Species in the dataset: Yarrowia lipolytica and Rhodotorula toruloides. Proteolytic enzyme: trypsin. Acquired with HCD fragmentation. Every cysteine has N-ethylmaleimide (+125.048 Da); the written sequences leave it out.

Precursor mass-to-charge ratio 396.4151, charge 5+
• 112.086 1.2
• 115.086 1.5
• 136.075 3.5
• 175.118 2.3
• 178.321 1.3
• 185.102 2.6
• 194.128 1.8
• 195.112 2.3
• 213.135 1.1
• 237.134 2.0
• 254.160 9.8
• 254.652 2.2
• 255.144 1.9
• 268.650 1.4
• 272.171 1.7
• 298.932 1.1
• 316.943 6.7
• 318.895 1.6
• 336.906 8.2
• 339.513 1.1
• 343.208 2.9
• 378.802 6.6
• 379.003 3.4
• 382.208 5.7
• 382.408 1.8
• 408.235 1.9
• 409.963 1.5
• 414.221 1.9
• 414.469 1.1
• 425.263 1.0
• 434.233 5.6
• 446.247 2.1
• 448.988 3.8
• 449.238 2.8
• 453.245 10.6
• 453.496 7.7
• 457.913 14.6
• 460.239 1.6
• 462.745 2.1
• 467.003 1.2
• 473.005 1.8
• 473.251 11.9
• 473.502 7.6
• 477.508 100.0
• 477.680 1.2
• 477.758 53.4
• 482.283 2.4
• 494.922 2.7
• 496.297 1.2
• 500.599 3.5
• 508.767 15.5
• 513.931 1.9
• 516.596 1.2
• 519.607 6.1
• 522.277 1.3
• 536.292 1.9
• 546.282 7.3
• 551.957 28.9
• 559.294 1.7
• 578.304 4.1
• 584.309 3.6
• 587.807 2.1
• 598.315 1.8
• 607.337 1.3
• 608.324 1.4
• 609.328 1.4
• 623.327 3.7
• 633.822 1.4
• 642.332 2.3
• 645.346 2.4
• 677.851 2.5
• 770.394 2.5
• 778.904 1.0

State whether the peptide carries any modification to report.
No reportable modification.

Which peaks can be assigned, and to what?
R-NH3 immonium 112.086, Y immonium 136.075, y1+ 175.118, y2-H2O+ 254.160, y2-NH3+ 255.144, y2+ 272.171, y9+++ 339.513, y3+ 343.208, y17^5 382.208, y17^5 13C 382.408, PRPG internal 408.235, y11+++ 434.233, y12+++ 457.913, y8++ 460.239, b9-NH3++ 473.251, y4-NH3+ 482.283, y13+++ 500.599, y9++ 508.767, y14+++ 519.607, PRPGQ internal 536.292, y15+++ 551.957, y10-NH3++ 578.304, b6+ 607.337, b12++ 623.327, y11-NH3++ 642.332, y5-NH3+ 645.346, y12-NH3++ 677.851, y14-NH3++ 770.394, y14++ 778.904

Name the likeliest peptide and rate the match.
APRPGQAQRPEGAYRAPR, 99%